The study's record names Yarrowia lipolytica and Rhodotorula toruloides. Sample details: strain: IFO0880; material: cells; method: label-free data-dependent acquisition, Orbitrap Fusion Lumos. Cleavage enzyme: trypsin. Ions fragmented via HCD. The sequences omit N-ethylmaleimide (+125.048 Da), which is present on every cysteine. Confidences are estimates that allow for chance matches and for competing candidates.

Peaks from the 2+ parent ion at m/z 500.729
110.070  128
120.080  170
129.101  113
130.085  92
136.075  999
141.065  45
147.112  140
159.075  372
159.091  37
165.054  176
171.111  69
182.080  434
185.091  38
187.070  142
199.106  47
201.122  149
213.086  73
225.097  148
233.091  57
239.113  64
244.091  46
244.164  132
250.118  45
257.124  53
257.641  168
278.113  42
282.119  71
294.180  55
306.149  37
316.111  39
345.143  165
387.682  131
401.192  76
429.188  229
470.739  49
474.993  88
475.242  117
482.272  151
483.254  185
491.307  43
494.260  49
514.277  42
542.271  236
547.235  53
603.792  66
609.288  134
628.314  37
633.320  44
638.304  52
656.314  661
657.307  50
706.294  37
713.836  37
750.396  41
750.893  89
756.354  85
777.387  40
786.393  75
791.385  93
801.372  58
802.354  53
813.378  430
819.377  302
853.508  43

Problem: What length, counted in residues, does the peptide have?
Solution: Residues: 8.

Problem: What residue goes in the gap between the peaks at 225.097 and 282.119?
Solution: Spacing 57.022 -> glycine (G), residue mass 57.021.

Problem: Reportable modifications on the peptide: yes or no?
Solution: No, none.

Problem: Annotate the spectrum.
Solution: 182.080 is y1+, 345.143 is y2+, 225.097 is b2+, 282.119 is b3+, 429.188 is b4+, 542.271 is b5+, 656.314 is b6+, 819.377 is b7+, 638.304 is b6-H2O+, 801.372 is b7-H2O+, 802.354 is b7-NH3+, 401.192 is a4+, 514.277 is a5+, 628.314 is a6+, 791.385 is a7+, 250.118 is int. NY-CO, 278.113 is int. NY, 110.070 is imm H, 120.080 is imm F, 136.075 is imm Y

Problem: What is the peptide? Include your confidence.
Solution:
  SHGFINYY (99%)

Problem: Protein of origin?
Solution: BY PROTMAP: gi|472587037|gb|EMS24536.1| pseudouridine synthase [Rhodosporidium toruloides NP11] (FGENESH: predicted gene_2.358, A0A0K3C8Y5, Rhodotorula toruloides), residues 443 to 450 (shared; other genes: 2).